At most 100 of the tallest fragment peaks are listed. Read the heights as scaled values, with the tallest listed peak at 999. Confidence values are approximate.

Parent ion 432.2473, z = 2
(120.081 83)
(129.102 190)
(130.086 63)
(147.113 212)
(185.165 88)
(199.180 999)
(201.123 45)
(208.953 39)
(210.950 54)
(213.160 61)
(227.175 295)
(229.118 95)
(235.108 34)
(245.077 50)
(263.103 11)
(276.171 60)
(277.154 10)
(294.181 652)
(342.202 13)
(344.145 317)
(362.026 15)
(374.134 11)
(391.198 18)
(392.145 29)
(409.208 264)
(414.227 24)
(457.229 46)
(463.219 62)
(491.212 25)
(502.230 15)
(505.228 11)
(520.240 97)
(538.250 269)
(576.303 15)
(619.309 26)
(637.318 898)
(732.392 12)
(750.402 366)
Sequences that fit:
- LLVEDFK [0.99]
Elemental formula: C41H66N8O12 | Monoisotopic mass: 862.4800 Da | Precursor error: +0.0 ppm | Share of listed intensity explained: 96% | Bond coverage: 6 of 6 | From protein: Apolipoprotein B-100 (Apob, E9Q414) | Location: 2467-2473 | Order not fixed by the main ion series: none
Fragment annotation: immonium F at 120.081; y1-H2O at 129.102; y1-NH3 at 130.086; y1 at 147.113; internal-LV-CO at 185.165; a2 at 199.180; internal-VE-CO at 201.123; internal-LV at 213.160; b2 at 227.175; internal-VE at 229.118; internal-DF-CO at 235.108; internal-ED at 245.077; internal-DF at 263.103; y2-H2O at 276.171; y2-NH3 at 277.154; y2 at 294.181; internal-LVE at 342.202; internal-VED at 344.145; internal-EDF-H2O at 374.134; y3-H2O at 391.198; internal-EDF at 392.145; y3 at 409.208; internal-LVED at 457.229; internal-VEDF at 491.212; y4-H2O at 520.240; y4 at 538.250; y5-H2O at 619.309; y5 at 637.318; y6-H2O at 732.392; y6 at 750.402

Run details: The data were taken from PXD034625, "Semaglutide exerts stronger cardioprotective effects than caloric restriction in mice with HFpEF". Sample organism: Mus musculus. Proteins were subjected to digestion with trypsin. Method used for fragmentation: HCD.